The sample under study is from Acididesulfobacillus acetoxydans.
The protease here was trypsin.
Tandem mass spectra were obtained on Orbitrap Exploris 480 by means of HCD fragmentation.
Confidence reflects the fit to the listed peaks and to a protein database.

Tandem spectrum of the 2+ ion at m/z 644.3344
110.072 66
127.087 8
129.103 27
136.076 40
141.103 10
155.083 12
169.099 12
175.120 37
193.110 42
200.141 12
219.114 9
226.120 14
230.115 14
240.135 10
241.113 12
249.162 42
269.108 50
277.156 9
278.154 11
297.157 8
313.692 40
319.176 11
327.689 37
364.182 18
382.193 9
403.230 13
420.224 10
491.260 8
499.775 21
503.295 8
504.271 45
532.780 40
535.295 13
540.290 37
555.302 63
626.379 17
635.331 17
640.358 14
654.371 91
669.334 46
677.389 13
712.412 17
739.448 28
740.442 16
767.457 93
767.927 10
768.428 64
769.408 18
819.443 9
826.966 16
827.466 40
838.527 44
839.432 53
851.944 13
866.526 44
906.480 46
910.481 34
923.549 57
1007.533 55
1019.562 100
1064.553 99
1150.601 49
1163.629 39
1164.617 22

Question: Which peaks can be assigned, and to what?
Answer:
1019.562 y9
110.072 Imm-H
269.108 b2
1150.601 y10
906.480 y8
175.120 y1
364.182 b3-18
635.331 precursor-18^2+
241.113 a2
382.193 b3
819.443 y7

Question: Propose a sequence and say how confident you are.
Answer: HMLSTEAVMLR 99%
Likely interfering peptide: IRGNNVLVGPAAVEHLDR, charge 3, m/z 644.03; its peaks: y3 403.230, y4 540.290, b5 555.302, b6 654.371, y5 669.334, b7 767.457, b8 866.526, y8 910.481, b9 923.549, y9 1007.533, y10 1064.553, y11 1163.629